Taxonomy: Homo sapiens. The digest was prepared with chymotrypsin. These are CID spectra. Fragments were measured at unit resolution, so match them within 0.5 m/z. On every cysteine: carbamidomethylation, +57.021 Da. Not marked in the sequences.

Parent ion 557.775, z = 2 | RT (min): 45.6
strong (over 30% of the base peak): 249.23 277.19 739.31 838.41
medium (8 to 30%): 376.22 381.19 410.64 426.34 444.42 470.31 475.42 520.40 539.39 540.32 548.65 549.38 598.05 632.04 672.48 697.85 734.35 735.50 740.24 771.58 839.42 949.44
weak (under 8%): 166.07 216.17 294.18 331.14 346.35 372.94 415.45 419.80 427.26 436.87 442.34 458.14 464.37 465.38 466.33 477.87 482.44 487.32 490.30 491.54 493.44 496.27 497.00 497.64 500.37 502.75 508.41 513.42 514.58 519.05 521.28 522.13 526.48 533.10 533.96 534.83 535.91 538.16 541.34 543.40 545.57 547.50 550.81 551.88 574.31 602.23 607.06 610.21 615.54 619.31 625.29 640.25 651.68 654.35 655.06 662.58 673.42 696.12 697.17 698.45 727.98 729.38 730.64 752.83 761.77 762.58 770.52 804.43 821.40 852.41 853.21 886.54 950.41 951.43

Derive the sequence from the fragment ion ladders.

The precursor, m/z 557.775 with charge state 2+, has neutral mass 1113.535 Da.

y series (read from the C-terminus; start 19.018, water plus a proton):
y1 166.07: +147.05 = F
y2 294.18: +128.11 = K/Q
y3 381.19: +87.01 = S
y4 496.27: +115.08 = D
y5 625.29: +129.02 = E
y6 739.31: +114.02 = N
y7 838.41: +99.10 = V
Beyond the last y ion, up to the whole peptide (MH+): 276.13 = a gap, perhaps E + F, or E + M(+15.99), or L/I + Y

b series, read from the N-terminus, starting from a proton (1.007):
b2 277.19: +276.18 = a gap, perhaps E + F, or E + M(+15.99), or L/I + Y
b3 376.22: +99.03 = V
b4 490.30: +114.08 = N
b5 619.31: +129.01 = E
b6 734.35: +115.04 = D
b8 949.44: +215.09 = a gap, perhaps K/Q + S, or N + T
Subtracting water and the last b ion from MH+: 147.09 = F

Reading, N- to C-terminus: <gap 276.18>VNEDS(K/Q)F (unresolved stretches are given as masses).

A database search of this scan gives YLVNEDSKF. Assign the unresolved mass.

- YL: calculated 276.147, observed 276.18
The whole peptide comes to 1113.534 Da, against 1113.535 measured.

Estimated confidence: high, 99%
Peak labels: 838.41 -> y7 | 739.31 -> y6 | 249.23 -> a2 | 277.19 -> b2 | 949.44 -> b8 | 548.65 -> precursor-H2O 2+ | 839.42 -> y7 M+1 | 734.35 -> b6 | 381.19 -> y3 | 376.22 -> b3 | 475.42 -> b8 2+ | 735.50 -> b6 M+1 | 740.24 -> y6 M+1 | 496.27 -> y4 | 625.29 -> y5 | 490.30 -> b4 | 950.41 -> b8 M+1 | 619.31 -> b5 | 804.43 -> b7-NH3 | 294.18 -> y2 | 166.07 -> y1